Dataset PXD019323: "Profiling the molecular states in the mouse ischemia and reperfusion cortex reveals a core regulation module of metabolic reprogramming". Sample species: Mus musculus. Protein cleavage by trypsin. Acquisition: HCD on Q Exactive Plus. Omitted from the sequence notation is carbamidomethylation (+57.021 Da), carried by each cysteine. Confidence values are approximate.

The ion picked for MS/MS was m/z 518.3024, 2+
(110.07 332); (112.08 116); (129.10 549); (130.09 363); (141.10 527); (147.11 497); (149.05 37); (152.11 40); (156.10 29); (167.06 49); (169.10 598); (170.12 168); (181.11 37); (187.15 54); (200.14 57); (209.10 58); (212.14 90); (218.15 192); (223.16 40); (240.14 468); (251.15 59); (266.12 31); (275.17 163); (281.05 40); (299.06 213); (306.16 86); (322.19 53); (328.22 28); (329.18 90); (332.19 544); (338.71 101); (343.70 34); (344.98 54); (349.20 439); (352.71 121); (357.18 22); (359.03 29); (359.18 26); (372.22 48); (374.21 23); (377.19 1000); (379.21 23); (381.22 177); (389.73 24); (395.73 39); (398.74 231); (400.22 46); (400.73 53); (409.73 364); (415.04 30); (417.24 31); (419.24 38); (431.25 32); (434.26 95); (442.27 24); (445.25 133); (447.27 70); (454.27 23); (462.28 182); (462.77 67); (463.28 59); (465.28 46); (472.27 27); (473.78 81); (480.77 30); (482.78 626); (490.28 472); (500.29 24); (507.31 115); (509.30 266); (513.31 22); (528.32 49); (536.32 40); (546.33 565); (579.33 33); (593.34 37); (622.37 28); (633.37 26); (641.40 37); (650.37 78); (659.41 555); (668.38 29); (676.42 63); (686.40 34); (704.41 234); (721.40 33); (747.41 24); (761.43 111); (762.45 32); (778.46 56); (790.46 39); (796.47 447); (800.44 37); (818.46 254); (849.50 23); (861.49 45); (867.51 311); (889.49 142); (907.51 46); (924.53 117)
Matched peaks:
m/z 147.11: y1
m/z 218.15: y2
m/z 332.19: y3
m/z 546.33: y4
m/z 659.41: y5
m/z 907.51: y7
m/z 377.19: b3
m/z 490.28: b4
m/z 704.41: b5
m/z 352.71: b5^2
m/z 818.46: b6
m/z 409.73: b6^2
m/z 889.49: b7
m/z 445.25: b7^2
m/z 129.10: y1-H2O
m/z 130.09: y1-NH3
m/z 200.14: y2-H2O
m/z 372.22: y6-NH3^2
m/z 212.14: b2-CH4SO
m/z 359.18: b3-H2O
m/z 472.27: b4-H2O
m/z 686.40: b5-H2O
m/z 343.70: b5-H2O^2
m/z 800.44: b6-H2O
m/z 400.73: b6-H2O^2
m/z 349.20: a3
m/z 462.28: a4
m/z 676.42: a5
m/z 790.46: a6
m/z 861.49: a7
m/z 509.30: parent-H2O^2
m/z 513.31: internal-LK[hydroxyisobutyryl]NA
Ranked matches: {"KM[Oxidation]TLK[hydroxyisobutyryl]NAK": "65%", "KM[Oxidation]TLK[hydroxyisobutyryl]ANK": "10%"}
Two adjacent residues could be the other way round.